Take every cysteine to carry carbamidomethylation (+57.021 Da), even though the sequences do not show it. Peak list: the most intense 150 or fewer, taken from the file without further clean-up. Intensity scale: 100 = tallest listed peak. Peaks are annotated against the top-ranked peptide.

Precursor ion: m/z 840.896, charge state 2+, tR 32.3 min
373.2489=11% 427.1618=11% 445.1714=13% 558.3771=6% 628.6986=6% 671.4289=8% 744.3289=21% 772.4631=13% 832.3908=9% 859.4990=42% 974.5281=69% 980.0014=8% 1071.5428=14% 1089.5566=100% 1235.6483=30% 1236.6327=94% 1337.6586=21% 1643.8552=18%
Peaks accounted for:
373.25 → y3
671.43 → y6
772.46 → y7
859.50 → y8
974.53 → y9
1089.56 → y10
1236.63 → y11
1337.66 → y12
445.17 → b4
1071.54 → y10-H2O
427.16 → b4-H2O
832.39 → prec-NH3 2+
Sequence: NDNTFDN[Deamidated]STNIAVVR
Assignment confidence: near certain
Intensity explained: 82%
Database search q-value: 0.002
Measured neutral mass: 1679.777 Da

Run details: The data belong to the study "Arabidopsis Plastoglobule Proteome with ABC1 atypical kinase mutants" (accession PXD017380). Organism of origin: Arabidopsis thaliana. Sample details: strain: Col-0; time: 2.5 weeks growth; medium: soil, 16 hour photoperiod. The enzyme used for digestion was trypsin. The peptides were measured on Q Exactive.